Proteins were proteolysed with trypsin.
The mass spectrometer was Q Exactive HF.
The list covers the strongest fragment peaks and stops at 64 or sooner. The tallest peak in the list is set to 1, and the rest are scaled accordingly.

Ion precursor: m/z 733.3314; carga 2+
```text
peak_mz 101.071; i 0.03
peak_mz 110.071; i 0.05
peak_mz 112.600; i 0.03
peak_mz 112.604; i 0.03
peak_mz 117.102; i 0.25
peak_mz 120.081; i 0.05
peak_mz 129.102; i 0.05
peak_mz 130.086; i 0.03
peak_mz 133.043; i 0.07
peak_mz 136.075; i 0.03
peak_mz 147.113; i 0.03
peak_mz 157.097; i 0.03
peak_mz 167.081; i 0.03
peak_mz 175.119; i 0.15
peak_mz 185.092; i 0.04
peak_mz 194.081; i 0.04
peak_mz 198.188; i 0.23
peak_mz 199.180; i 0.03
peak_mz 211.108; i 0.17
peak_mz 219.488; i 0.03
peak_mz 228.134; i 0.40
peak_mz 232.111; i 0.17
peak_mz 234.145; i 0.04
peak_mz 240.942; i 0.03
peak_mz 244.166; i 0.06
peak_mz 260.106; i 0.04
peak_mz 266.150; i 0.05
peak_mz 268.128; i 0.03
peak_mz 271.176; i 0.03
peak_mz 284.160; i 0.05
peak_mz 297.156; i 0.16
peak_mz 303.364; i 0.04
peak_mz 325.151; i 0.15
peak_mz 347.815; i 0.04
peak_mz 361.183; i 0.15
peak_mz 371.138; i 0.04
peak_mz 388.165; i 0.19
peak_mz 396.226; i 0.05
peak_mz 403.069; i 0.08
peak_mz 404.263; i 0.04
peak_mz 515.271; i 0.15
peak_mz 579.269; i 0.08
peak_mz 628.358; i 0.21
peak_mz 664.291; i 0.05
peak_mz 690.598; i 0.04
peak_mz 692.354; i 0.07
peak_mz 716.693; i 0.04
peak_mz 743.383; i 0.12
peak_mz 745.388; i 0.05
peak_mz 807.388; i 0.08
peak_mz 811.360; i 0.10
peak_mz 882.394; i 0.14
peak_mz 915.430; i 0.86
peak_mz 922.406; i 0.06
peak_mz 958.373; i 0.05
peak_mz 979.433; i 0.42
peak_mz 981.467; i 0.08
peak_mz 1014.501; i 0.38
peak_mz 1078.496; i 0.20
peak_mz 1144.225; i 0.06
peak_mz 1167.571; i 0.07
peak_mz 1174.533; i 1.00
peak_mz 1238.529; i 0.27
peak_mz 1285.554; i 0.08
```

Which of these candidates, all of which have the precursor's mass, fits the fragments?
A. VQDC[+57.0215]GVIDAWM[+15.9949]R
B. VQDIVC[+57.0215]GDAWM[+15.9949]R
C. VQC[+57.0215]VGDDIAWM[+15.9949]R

C. How many b and y ions does each candidate match? 5 for A, 4 for B and 9 for C.

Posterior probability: 99%
Explained peaks:
1174.533 y10-CH4SO
915.430 y8-CH4SO
979.433 y8
228.134 b2
1014.501 y9-CH4SO
1238.529 y10
628.358 y5-CH4SO
1078.496 y9
388.165 b3
211.108 b2-NH3
175.119 y1
515.271 y4-CH4SO
743.383 y6-CH4SO
579.269 y4
133.043 Imm-C(cam)
692.354 y5
922.406 y7
371.138 b3-NH3
101.071 Imm-Q